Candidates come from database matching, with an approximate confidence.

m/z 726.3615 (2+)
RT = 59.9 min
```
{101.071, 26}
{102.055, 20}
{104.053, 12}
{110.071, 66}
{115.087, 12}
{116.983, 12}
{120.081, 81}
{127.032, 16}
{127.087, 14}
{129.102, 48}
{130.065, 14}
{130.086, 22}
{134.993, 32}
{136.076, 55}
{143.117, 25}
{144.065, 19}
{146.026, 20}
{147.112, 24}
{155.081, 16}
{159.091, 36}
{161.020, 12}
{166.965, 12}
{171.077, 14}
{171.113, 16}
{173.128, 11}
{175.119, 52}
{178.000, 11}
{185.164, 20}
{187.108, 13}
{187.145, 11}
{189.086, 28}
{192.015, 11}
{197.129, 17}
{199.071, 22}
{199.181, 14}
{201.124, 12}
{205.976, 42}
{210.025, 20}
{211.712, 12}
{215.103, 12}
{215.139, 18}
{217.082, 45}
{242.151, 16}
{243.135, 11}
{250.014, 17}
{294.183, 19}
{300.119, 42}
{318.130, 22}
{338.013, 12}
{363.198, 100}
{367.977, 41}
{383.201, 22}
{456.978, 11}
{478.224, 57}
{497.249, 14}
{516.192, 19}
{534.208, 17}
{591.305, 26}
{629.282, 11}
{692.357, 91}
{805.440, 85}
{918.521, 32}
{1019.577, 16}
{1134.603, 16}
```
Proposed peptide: N(+0.98)TTDTLITLDTSR - 98%
Modified residues: deamidation on N1
Chemical formula: C59H102N16O26
Calculated mass: 1450.7151 Da
Error: -4.6 ppm
Explained intensity: 43%
Bond coverage: 10 of 12
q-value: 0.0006
Source protein: Versican core protein (VCAN, P13611)
Protein's organism: Homo sapiens
Order taken from the database: N1-T2, T11-S12
Ions assigned: 175.119: y1 | 363.198: y3 | 478.224: y4 | 591.305: y5 | 692.357: y6 | 805.440: y7 | 918.521: y8 | 1019.577: y9 | 1134.603: y10 | 217.082: b2 | 318.130: b3 | 534.208: b5 | 199.071: b2-H2O | 300.119: b3-H2O | 516.192: b5-H2O | 629.282: b6-H2O | 189.086: a2 | 187.145: int. TL-CO | 197.129: int. TL-H2O | 215.139: int. TL

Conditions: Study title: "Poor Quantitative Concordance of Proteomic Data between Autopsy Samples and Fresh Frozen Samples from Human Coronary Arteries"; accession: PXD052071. In terms of species, the sample is from Homo sapiens. The study examines how the post-mortem interval affects protein quantification in human left anterior descending coronary artery samples collected at autopsy. Samples were taken from proximal and distal regions and analysed by label-free proteomics. Protein abundances were correlated with post-mortem interval, and sex differences were compared with fresh-frozen samples. Sample details: material: left anterior descending coronary artery, proximal segment. The protein sample was treated with trypsin for digestion. Peptides were fragmented with HCD and the spectra were recorded on Q Exactive HF.